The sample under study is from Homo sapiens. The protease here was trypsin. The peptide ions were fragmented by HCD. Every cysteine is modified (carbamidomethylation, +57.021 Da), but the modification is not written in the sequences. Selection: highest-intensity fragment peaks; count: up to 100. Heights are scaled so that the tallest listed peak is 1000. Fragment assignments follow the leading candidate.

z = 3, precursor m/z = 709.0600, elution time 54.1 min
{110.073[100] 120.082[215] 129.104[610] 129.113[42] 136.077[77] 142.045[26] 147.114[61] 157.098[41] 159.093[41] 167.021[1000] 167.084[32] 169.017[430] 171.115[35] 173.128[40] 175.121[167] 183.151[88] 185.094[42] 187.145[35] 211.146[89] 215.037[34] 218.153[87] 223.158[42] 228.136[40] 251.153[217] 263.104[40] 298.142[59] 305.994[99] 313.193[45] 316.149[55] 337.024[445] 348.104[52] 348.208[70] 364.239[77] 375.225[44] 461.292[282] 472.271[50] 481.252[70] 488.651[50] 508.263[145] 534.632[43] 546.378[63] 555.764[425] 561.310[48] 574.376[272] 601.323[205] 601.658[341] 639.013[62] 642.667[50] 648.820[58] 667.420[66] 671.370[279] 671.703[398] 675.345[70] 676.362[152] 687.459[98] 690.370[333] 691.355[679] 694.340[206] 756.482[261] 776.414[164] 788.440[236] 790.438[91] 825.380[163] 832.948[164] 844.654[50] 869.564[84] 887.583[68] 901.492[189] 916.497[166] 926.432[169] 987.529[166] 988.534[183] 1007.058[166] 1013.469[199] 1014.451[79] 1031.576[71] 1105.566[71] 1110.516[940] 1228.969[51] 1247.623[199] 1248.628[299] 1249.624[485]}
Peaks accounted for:
imm(H)	110.073
imm(F)	120.082
imm(W)	159.093
y1	175.121
a2	183.151
b2	211.146
int KPS	313.193
int PLH	348.208
int LHI	364.239
b4	461.292
y4	508.263
a5	546.378
y9 2+	555.764
b5	574.376
y15 3+	601.323
y15 3+ isotope	601.658
y17 3+	671.370
y17 3+ isotope	671.703
y11 2+	676.362
b6	687.459
y5	694.340
b7-H2O	756.482
y13 2+	776.414
y6	825.380
y14 2+	832.948
b8-H2O	869.564
b8	887.583
y15 2+	901.492
y7	926.432
y8	1013.469
y9	1110.516
Sequence: IPLHIISIKPSTMWFGER
Confidence: 99%
Mods: none
Formula: C100H157N25O24S
Calculated monoisotopic mass: 2124.1554 Da
Mass error: +1.3 ppm
Explained intensity: 45%
Backbone bonds with an ion: 15 of 17
Protein: Protein artemis (DCLRE1C, Q96SD1)
Stretches of unproven order: F15-E17